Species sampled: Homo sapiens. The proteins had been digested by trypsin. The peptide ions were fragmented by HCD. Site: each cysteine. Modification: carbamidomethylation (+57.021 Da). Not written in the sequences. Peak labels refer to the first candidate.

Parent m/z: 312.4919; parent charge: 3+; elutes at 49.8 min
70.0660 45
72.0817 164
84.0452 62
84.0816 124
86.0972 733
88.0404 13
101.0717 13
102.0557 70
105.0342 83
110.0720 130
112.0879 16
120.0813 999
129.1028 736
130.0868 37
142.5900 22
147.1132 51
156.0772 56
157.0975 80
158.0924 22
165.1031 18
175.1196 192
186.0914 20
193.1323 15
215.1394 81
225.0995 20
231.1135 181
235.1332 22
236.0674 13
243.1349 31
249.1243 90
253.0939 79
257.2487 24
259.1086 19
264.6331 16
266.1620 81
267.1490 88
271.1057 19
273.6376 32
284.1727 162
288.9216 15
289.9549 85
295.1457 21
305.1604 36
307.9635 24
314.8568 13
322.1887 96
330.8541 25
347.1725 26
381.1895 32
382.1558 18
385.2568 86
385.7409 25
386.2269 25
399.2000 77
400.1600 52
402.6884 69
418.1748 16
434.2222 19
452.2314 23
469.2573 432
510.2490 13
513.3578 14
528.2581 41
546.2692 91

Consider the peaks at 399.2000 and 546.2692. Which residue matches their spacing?
A residue mass of 147.0684, that of phenylalanine (F), matches the observed gap of 147.0692.

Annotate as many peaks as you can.
147.11 = y_1 | 284.17 = y_2 | 142.59 = y_2 2+ | 399.20 = y_3 | 546.27 = y_4 | 273.64 = y_4 2+ | 347.17 = y_5 2+ | 243.13 = b_2 | 129.10 = y_1-H2O | 130.09 = y_1-NH3 | 266.16 = y_2-H2O | 267.15 = y_2-NH3 | 381.19 = y_3-H2O | 528.26 = y_4-H2O | 264.63 = y_4-H2O 2+ | 402.69 = y_6-H2O 2+ | 215.14 = a_2 | 225.10 = int DH-CO | 253.09 = int DH | 295.15 = int FF | 400.16 = int FDH | 84.05 = imm(E-H2O) | 84.08 = imm(K-NH3) | 86.10 = imm(L/I) | 88.04 = imm(D) | 102.06 = imm(E) | 110.07 = imm(H) | 120.08 = imm(F)

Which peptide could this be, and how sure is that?
LEFFDHK - almost certain

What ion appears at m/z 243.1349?
That's b_2 at m/z 243.1349, in other words the first 2 residues (LE), charge 1+.

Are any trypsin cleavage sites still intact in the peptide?
It has none.